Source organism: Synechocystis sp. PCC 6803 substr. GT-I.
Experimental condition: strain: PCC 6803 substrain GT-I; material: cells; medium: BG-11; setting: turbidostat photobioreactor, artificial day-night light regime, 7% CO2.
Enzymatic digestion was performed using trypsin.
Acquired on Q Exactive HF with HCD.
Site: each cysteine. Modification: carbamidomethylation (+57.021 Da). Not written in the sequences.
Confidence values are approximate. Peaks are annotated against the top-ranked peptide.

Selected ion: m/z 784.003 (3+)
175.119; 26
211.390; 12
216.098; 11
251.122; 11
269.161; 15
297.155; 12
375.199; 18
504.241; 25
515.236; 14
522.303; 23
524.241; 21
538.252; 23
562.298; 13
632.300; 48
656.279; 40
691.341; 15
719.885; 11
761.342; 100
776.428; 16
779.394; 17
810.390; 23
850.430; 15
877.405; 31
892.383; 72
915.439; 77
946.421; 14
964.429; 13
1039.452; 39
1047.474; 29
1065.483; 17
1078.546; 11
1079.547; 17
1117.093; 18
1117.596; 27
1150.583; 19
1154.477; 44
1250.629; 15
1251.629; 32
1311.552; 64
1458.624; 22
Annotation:
- 761.342: y6
- 892.383: y7
- 1311.552: b12
- 632.300: y5
- 1154.477: y9
- 656.279: b12++
- 1039.452: y8
- 877.405: b8
- 1047.474: b10-H2O
- 175.119: y1
- 504.241: y4
- 1458.624: b13
- 524.241: b10-H2O++
- 375.199: y3
- 1065.483: b10
- 691.341: b6
- 946.421: b9-H2O
- 964.429: b9
- 562.298: b5
Match: [Delta:H(2)C(2)]-LGEVHEGESTMDFMEQEAER - tentative, 55%